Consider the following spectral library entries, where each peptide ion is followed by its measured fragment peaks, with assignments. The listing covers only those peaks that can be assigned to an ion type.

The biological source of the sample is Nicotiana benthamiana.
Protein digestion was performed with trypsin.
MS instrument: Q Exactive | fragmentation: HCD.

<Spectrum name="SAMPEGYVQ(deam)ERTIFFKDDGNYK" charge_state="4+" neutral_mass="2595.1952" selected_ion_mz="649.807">
<mz_values>159.08 199.11 227.10 284.12 310.17 447.18 481.24 577.53 577.78 596.27 694.34 711.29 737.35 769.70 816.90 817.40 839.39 881.42 930.96 986.45 1032.49 1041.00 1096.52 1105.52 1133.52</mz_values>
<intensity_values>33.4 44.9 35.1 14.1 10.2 9.5 24.1 39.7 47.9 16.6 18.4 30.8 15.9 100.0 10.1 11.8 14.5 18.0 23.6 11.6 14.3 78.3 12.3 49.1 12.5</intensity_values>
<ion>"b2" "int. PE-CO" "int. PE" "int. PEG" "y2" "int. PEGY" "y4" "y19++++" "y19++++ M+1" "y5" "y17+++" "y6" "y18+++" "y19+++" "y13++" "y13++ M+1" "y7" "y14++" "y15++" "y8" "y17-NH3++" "y17++" "y18-H2O++" "y18++" "y9"</ion>
</Spectrum>
Match confidence: 95%

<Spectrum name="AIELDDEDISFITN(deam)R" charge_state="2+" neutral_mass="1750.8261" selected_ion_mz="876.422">
<mz_values>157.13 175.12 185.13 201.12 215.14 243.13 314.17 391.19 475.13 504.27 651.35 738.38 851.47 966.50 1095.54 1210.56 1325.59 1438.67 1439.67 1567.72</mz_values>
<intensity_values>100.0 20.8 86.5 7.8 11.0 14.4 65.6 32.4 9.2 12.6 22.1 56.2 33.9 44.6 32.1 40.3 82.4 41.3 42.1 24.6</intensity_values>
<ion>"a2" "y1" "b2" "int. IS" "int. IT" "int. IE" "b3" "y3" "int. DDED" "y4" "y5" "y6" "y7" "y8" "y9" "y10" "y11" "y12" "y12 M+1" "y13"</ion>
</Spectrum>
Match confidence: 98%

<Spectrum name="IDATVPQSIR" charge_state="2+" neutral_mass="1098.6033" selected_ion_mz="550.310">
<mz_values>175.12 201.12 226.12 229.12 270.11 288.12 300.16 300.68 313.15 383.19 401.20 583.32 600.35 699.42 800.46 871.50 986.52</mz_values>
<intensity_values>11.1 12.7 5.3 26.0 8.8 4.1 7.2 7.0 3.9 16.4 4.5 5.8 100.0 15.8 19.8 30.3 26.8</intensity_values>
<ion>"y1" "a2" "int. PQ" "b2" "int. DAT-H2O" "int. DAT" "b3" "y5++" "int. PQS" "b4-H2O" "b4" "y5-NH3" "y5" "y6" "y7" "y8" "y9"</ion>
</Spectrum>
Match confidence: 99%

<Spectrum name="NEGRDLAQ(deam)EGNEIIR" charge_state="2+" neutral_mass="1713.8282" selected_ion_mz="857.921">
<mz_values>175.12 457.21 572.24 701.40 736.38 830.43 848.92 849.41 885.42 959.48 1014.45 1030.51 1143.61 1258.63 1314.57 1540.72</mz_values>
<intensity_values>38.9 7.7 14.9 20.8 49.5 19.6 41.6 100.0 12.8 10.1 22.2 21.7 15.3 17.6 8.4 22.1</intensity_values>
<ion>"y1" "b4" "b5" "y6" "y13++" "y7" "prec-H2O++" "prec-NH3++" "b8" "y8" "b9" "y9" "y10" "y11" "b12" "b14"</ion>
</Spectrum>
Match confidence: 99%